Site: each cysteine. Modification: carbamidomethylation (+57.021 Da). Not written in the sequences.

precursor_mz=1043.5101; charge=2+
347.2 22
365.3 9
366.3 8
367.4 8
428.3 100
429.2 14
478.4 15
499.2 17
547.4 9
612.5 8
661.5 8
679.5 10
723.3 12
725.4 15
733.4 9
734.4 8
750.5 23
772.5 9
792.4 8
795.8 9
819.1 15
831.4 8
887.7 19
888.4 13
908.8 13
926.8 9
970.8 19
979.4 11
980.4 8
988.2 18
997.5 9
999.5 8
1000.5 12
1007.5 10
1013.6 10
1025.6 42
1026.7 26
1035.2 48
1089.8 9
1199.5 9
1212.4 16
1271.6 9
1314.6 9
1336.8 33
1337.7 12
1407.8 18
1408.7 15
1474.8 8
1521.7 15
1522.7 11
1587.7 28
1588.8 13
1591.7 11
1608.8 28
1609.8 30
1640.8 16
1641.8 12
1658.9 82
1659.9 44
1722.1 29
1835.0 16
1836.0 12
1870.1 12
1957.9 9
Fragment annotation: 428.3: y4, 612.5: y6, 772.5: y7, 887.7: y8, 1089.8: y10, 1336.8: y12, 1407.8: y13, 1521.7: y14, 1608.8: y15, 1722.1: y16, 1835.0: y17, 365.3: b3, 478.4: b4, 679.5: b6, 750.5: b7, 997.5: b9, 1199.5: b11, 1314.6: b12, 1474.8: b13, 1587.7: b14, 1658.9: b15, 347.2: b3-H2O, 547.4: b5-H2O, 661.5: b6-H2O, 733.4: b7-NH3, 979.4: b9-H2O, 1640.8: b15-H2O, 499.2: y5 or b9(2+), 970.8: b18(2+) or y9-H2O, 429.2: y4 13C, 980.4: b9-H2O 13C, 1337.7: y12 13C, 1408.7: y13 13C, 1522.7: y14 13C, 1588.8: b14 13C, 1609.8: y15 13C, 1659.9: b15 13C, 1836.0: y17 13C
Sequence: HNIISNASCTTN(+0.98)CLAPLAK
How sure: 0.99
Mods: deamidation on N12; Chemical formula: C86H144N26O30S2; Monoisotopic mass: 2084.9983 Da; Mass error: +3.5 ppm; Matched intensity: 67%; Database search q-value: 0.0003; From protein: Glyceraldehyde-3-phosphate dehydrogenase (H641_06730, U1EWK7); Location: 145-163; Taxon: Cutibacterium granulosum; Precursor neutral mass: 2085.006 Da; Stretches of unproven order: H1-N2, S8-C9, P16-K19

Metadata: Origin (species): Cutibacterium granulosum DSM 20700. The digestion used trypsin. Instrument: Orbitrap Fusion Lumos (fragmentation by CID). Low-resolution MS/MS; allow 0.5 m/z on fragment masses.